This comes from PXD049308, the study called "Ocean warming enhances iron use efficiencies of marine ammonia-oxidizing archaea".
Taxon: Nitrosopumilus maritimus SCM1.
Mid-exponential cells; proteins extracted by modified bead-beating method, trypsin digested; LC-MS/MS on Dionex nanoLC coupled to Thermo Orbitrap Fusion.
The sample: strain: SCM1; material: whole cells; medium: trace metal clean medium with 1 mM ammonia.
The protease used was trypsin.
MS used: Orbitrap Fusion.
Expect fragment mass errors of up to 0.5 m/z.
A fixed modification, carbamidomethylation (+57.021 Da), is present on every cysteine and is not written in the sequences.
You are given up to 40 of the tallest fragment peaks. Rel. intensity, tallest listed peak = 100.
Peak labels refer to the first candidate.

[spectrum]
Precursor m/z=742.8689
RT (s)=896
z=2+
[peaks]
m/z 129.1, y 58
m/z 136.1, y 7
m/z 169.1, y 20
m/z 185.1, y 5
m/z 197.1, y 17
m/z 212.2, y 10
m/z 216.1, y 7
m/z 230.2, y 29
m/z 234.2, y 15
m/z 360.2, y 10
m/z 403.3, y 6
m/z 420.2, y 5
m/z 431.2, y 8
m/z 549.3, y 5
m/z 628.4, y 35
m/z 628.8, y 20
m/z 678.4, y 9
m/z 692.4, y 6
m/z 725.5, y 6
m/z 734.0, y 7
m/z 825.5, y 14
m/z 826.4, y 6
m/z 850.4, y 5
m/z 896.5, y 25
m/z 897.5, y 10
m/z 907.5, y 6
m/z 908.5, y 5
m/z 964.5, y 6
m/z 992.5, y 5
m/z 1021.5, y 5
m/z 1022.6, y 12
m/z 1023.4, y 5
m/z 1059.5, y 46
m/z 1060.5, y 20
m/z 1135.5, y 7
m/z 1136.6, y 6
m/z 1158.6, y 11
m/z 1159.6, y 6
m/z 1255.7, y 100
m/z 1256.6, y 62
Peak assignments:
mz,ion
234.2,y2 +SK
420.2,y4 +AD
549.3,y5 +E
678.4,y6 +E
825.5,y7 +F
896.5,y8 +A
1059.5,y9 +Y
1158.6,y10 +V
1255.7,y11 +P
628.4,y11^2+
692.4,y12^2+ +K
230.2,b2 +TK
1136.6,b10
129.1,y1-H2O
216.1,y2-H2O
403.3,y4-NH3
212.2,b2-H2O
734.0,precursor-H2O^2+
136.1,imm(Y)
826.4,y7 isotope
897.5,y8 isotope
1060.5,y9 isotope
1159.6,y10 isotope
1256.6,y11 isotope
Hits:
* TKPVYAFEEADSK 0.99
Modified residues: none
Matched intensity: 78%
Bond coverage: 11 of 12
Source protein: pyruvate, phosphate dikinase (Nmar_0951, A9A2D6)
Residues: 4-16
Protein's organism: Nitrosopumilus maritimus
Precursor neutral mass: 1483.723 Da
Order taken from the database: S12-K13